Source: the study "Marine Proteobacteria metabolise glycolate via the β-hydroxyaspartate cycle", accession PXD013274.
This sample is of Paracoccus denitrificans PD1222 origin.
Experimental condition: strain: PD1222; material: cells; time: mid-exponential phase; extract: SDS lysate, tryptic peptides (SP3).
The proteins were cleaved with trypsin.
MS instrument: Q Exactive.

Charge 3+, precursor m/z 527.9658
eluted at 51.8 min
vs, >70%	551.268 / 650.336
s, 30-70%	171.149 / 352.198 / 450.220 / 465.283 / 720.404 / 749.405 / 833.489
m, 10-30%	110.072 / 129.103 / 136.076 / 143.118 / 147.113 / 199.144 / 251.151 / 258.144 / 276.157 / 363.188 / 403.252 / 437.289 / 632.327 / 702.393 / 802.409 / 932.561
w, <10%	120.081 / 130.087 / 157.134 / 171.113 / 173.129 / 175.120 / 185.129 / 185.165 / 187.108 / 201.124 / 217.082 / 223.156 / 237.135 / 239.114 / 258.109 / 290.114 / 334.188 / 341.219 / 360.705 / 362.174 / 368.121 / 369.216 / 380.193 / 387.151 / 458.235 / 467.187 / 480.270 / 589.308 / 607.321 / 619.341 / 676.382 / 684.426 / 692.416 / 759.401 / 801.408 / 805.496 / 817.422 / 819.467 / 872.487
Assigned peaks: 110.072 = Imm-H, 129.103 = y1-H2O, 130.087 = y1-NH3, 143.118 = GI-CO internal, 147.113 = y1, 171.113 = GI internal, 171.149 = VV-CO internal, 173.129 = VT-CO internal, 199.144 = VV internal, 201.124 = VT internal, 217.082 = SE internal, 223.156 = HL-CO internal, 239.114 = TH internal, 251.151 = HL internal, 258.144 = y2-H2O, 276.157 = y2, 334.188 = b3-H2O, 352.198 = b3, 360.705 = b7²⁺, 363.188 = y3, 369.216 = LPTG internal, 437.289 = a4, 450.220 = y4, 465.283 = b4, 551.268 = y5, 632.327 = y6-H2O, 650.336 = y6, 702.393 = b7-H2O, 720.404 = b7, 749.405 = y7, 805.496 = a8, 833.489 = b8, 932.561 = b9
Possible peptides:
- ITHLPTGIVVTSSEK (confidence 0.99)
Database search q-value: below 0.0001
Order taken from the database: I1-H3, P5-G7